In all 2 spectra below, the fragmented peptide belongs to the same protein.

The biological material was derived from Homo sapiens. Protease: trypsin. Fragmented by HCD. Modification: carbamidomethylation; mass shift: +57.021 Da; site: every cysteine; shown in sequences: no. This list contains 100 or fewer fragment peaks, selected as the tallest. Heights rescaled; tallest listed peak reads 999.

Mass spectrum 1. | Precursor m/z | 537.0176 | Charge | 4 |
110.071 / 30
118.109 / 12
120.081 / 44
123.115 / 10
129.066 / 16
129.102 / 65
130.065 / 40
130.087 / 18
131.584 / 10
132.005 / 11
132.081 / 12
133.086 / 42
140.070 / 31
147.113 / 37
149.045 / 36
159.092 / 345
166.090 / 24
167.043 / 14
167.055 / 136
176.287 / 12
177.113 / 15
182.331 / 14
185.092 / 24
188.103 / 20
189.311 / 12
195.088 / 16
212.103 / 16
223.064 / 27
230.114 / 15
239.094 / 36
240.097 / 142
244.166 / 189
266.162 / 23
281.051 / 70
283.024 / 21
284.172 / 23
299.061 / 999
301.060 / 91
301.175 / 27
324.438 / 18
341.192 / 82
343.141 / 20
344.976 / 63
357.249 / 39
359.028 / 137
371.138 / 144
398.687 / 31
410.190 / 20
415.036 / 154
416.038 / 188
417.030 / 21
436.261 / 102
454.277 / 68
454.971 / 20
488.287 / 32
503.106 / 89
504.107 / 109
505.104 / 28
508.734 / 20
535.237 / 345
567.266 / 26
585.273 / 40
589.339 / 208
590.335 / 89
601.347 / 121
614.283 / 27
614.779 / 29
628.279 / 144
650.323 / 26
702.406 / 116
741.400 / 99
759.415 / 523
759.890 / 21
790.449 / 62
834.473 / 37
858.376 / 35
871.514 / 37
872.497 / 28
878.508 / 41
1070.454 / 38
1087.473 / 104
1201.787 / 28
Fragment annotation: 147.11: y(1) +K; 284.17: y(2) +H; 341.19: y(3) +G; 454.28: y(4) +L; 601.35: y(5) +F; 301.18: y(5)(2+); 702.41: y(6) +T; 759.42: y(7) +G; 872.50: y(8) +I; 1087.47: b(10); 129.10: y(1)-H2O; 130.09: y(1)-NH3; 266.16: y(2)-H2O; 741.40: y(7)-H2O; 398.69: b(7)-H2O(2+); 1070.45: b(10)-NH3; 535.24: b(10)-H2O(2+); 628.28: b(11)-H2O(2+); 110.07: H immonium; 120.08: F immonium; 159.09: W immonium
Putative IDs:
#1 PM[+15.9949]LRQGDTGDWIGTFLGHK, high, 99%

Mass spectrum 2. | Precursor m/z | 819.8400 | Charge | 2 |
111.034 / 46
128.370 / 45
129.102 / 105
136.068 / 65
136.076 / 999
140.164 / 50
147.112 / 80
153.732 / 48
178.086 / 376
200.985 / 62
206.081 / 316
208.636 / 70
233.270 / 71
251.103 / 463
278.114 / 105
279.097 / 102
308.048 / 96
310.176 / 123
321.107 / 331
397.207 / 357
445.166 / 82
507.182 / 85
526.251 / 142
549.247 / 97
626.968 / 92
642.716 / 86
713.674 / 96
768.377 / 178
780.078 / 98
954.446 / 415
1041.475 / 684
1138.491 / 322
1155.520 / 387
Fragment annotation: 147.11: y(1) +K; 310.18: y(2) +Y; 397.21: y(3) +S; 526.25: y(4) +E; 768.38: y(6) +EL; 954.45: y(8) +GE; 1041.48: y(9) +S; 1155.52: y(10) +N; 206.08: b(1) +[+42.0106]-Y; 321.11: b(2) +D; 129.10: y(1)-H2O; 1138.49: y(10)-NH3; 178.09: a(1); 251.10: internal SY; 278.11: internal YN; 279.10: internal DY; 136.08: Y immonium
Putative IDs:
#1 [+42.0106]-YDYNSGEELESYK, fairly high, 90%

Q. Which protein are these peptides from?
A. Serine-threonine kinase receptor-associated protein (STRAP, Q9Y3F4).

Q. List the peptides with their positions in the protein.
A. PMLRQGDTGDWIGTFLGHK (41-59), YDYNSGEELESYK (250-262).

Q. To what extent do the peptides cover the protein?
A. Coverage by residue: 32 of 350 (9%).